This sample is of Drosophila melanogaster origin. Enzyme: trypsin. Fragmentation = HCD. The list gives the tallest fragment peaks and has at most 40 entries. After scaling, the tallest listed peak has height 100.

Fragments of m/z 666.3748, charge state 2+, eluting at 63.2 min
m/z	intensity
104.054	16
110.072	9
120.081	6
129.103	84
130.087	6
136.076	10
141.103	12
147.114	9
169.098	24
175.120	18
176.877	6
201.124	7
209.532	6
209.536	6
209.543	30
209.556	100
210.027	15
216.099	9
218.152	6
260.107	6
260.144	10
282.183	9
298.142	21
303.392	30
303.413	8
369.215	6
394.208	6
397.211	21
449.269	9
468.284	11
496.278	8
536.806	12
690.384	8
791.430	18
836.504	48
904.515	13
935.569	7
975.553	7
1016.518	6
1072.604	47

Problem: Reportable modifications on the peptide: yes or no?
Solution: No, none to report.

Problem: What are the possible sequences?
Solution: MKPALTTVNATGK 0.99

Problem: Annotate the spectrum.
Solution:
mz,ion
129.103,y1-H2O
1072.604,y11
791.430,y8
104.054,imm(M)
904.515,y9
536.806,y11^2
260.144,b2
147.114,y1
282.183,PAL internal
690.384,y7
975.553,y10
130.087,y1-NH3

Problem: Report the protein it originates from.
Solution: palmitoyl-protein hydrolase (Dmel\CG6567, Q9VGV9), residues 1 to 13.

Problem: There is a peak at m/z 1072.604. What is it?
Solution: Peak m/z 1072.604 -> y11: the last 11 residues (PALTTVNATGK), charge 1+.

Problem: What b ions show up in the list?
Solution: b2.